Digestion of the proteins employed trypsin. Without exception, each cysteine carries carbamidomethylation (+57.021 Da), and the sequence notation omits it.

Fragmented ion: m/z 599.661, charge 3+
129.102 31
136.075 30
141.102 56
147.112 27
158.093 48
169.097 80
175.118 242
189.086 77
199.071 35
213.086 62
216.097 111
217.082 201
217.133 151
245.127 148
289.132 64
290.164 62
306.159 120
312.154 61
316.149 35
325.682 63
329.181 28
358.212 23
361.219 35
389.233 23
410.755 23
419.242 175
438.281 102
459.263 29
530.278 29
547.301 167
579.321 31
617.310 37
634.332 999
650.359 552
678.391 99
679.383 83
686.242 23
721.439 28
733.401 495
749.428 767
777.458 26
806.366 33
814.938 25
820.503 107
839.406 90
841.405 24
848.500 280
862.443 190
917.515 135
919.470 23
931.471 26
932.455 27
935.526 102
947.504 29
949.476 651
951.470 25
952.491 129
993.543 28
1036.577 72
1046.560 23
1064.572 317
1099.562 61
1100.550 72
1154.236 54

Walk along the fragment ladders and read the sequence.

Precursor m/z = 599.661, charge = 3+, neutral mass = 1795.961 Da.

We read the y series from the C-terminus, starting from water plus a proton (19.018):
y1 175.118: +156.100 = R
y2 306.159: +131.041 = M
y3 419.242: +113.083 = L/I
y4 547.301: +128.059 = Q
y5 634.332: +87.031 = S
y6 733.401: +99.069 = V
y7 862.443: +129.042 = E
y8 949.476: +87.033 = S
Going from the last y ion to the whole peptide (MH+): 847.49 = a gap of unknown composition

b-ion series, N-terminus onward, starting at 1.007 (a proton):
b2 169.097: +168.090 = a mass that would fit A + P
b4 438.281: +269.184 = a mass that would fit L/I + R
b6 650.359: +212.078 = a mass that would fit D + P
b7 749.428: +99.069 = V
b8 848.500: +99.072 = V
b9 935.526: +87.026 = S
b10 1064.572: +129.046 = E

What the steps support is {168.090}{269.184}{212.078}VVSEVSQLMR; they leave the rest open. Mass does not tell L from I, so L stands for either.

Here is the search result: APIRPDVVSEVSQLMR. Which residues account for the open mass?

AP weighs 168.090, for the gap of 168.090.
IR weighs 269.185, for the gap of 269.184.
PD weighs 212.080, for the gap of 212.078.
The peptide's calculated mass is 1795.961 Da.

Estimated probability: 99%
Annotated peaks: 141.10 -> a2, 158.09 -> y1-NH3, 169.10 -> b2, 175.12 -> y1, 189.09 -> internal SE-CO, 199.07 -> internal SE-H2O, 213.09 -> internal PD, 216.10 -> internal SQ, 217.08 -> internal SE, 289.13 -> y2-NH3, 306.16 -> y2, 312.15 -> internal PDV, 316.15 -> internal VSE, 325.68 -> b6++, 329.18 -> internal SQL, 419.24 -> y3, 438.28 -> b4, 459.26 -> b9-H2O++, 530.28 -> y4-NH3, 547.30 -> y4, 579.32 -> internal PIRPD, 617.31 -> y5-NH3, 634.33 -> y5, 650.36 -> b6, 678.39 -> internal PIRPDV, 733.40 -> y6, 749.43 -> b7, 814.94 -> y14++, 820.50 -> a8, 848.50 -> b8, 862.44 -> y7, 917.52 -> b9-H2O, 931.47 -> y8-H2O, 932.46 -> y8-NH3, 935.53 -> b9, 949.48 -> y8, 1036.58 -> a10, 1046.56 -> b10-H2O, 1064.57 -> b10